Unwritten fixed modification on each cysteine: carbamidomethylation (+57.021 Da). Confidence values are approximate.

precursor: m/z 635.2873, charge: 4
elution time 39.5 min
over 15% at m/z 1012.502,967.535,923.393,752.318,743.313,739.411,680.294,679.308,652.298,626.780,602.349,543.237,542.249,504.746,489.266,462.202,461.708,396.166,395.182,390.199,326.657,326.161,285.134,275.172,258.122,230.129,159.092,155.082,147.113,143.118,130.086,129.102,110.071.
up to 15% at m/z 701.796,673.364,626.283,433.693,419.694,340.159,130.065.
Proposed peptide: QFHFHWGIT(-18.01)DDCGSEHLVDGAK - 35%
Peaks accounted for:
- 110.071: imm. H
- 129.102: y1-H2O
- 130.086: y1-NH3
- 147.113: y1
- 159.092: imm. W
- 258.122: b2-H2O
- 275.172: y3
- 285.134: internal-FH
- 340.159: b5-H2O++
- 390.199: y4
- 395.182: b3-H2O
- 396.166: b3-NH3
- 433.693: b6-NH3++
- 461.708: b7-H2O++
- 462.202: b7-NH3++
- 489.266: y5
- 542.249: b4-H2O
- 543.237: b4-NH3
- 602.349: y6
- 626.283: b10++
- 626.780: b10++ 13C
- 679.308: b5-H2O
- 680.294: b5-NH3
- 701.796: y13++
- 739.411: y7
- 743.313: y14++
- 923.393: b7-NH3
- 1012.502: y10

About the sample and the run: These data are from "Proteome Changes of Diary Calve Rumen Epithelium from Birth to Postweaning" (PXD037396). The analysed material came from Bos taurus. Recorded for this sample: strain: Holstein; material: rumen epithelium. Cleaved with trypsin. Setup: Q Exactive HF, HCD.